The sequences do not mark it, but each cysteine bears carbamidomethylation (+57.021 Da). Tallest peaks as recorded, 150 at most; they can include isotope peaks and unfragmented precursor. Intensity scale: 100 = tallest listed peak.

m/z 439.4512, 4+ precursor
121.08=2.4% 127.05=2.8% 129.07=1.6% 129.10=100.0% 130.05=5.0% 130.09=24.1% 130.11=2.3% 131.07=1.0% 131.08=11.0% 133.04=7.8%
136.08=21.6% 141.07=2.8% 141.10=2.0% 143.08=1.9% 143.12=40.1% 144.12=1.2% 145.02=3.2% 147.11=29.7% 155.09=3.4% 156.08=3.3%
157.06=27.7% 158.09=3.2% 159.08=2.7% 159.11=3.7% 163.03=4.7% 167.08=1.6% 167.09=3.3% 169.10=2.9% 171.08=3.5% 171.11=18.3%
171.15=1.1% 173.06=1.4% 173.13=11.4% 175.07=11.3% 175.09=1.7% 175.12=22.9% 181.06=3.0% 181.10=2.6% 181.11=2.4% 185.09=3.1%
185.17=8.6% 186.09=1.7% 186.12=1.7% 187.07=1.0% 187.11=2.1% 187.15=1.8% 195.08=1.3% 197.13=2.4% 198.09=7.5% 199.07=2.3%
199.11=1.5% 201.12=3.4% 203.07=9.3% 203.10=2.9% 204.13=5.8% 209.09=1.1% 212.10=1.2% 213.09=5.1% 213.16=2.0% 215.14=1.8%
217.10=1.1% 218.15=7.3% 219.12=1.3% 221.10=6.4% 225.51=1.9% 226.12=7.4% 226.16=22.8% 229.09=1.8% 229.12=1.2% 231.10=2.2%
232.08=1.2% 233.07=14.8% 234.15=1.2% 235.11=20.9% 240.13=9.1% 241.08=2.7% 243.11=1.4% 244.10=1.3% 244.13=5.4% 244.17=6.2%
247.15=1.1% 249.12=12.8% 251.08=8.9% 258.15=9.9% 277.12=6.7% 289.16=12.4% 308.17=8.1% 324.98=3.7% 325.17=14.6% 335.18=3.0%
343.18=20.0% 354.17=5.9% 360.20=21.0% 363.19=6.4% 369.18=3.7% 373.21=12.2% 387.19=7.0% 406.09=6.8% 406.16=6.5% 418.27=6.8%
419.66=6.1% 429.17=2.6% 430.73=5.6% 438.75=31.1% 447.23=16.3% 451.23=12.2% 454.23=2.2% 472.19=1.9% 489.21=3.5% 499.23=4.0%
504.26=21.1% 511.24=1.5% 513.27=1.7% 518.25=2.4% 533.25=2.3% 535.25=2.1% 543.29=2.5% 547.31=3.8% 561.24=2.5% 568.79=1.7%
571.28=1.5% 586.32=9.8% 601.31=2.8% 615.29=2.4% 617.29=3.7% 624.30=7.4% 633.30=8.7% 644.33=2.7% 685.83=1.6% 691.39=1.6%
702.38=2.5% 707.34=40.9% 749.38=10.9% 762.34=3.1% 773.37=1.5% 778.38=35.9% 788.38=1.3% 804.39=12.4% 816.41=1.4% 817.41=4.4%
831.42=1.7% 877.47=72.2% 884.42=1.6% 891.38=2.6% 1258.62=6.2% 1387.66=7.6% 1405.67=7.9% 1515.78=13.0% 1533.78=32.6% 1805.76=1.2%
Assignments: y1-NH3 (158.09) | a2 (175.07) | y1 (175.12) | b2 (203.07) | y2 (289.16) | y3-NH3 (343.18) | y3 (360.20) | y4 (447.23) | y5 (504.26) | y13^3 (518.25) | y6-H2O (615.29) | y6 (633.30) | y7 (762.34) | y8 (891.38) | y11-H2O (1258.62) | y12-H2O (1387.66) | y12 (1405.67)
Interpretation: SDFEEKKEEEGSANR
Chance of being right: 0.99
Mods: none | Elemental formula: C71H111N21O31 | Monoisotopic mass: 1753.7755 Da | Matched intensity: 15% | Cleavages seen: 10 of 14 | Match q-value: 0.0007 | From protein: Chromogranin-A (Chga, P26339) | Location: 419-433 | Protein's organism: Mus musculus | Observed mass: 1753.776 Da | Order taken from the database: S1-D2, E4-K7

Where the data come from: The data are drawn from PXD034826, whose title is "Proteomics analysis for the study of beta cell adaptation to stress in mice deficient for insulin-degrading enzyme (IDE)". The sample is from Mus musculus. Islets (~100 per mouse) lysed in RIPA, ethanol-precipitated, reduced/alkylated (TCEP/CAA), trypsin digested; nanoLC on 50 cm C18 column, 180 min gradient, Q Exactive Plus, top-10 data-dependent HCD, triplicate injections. Sample conditions: strain: NOD; material: pancreatic islets. The protease here was trypsin. Note that fragments of known charge are reported as if singly charged.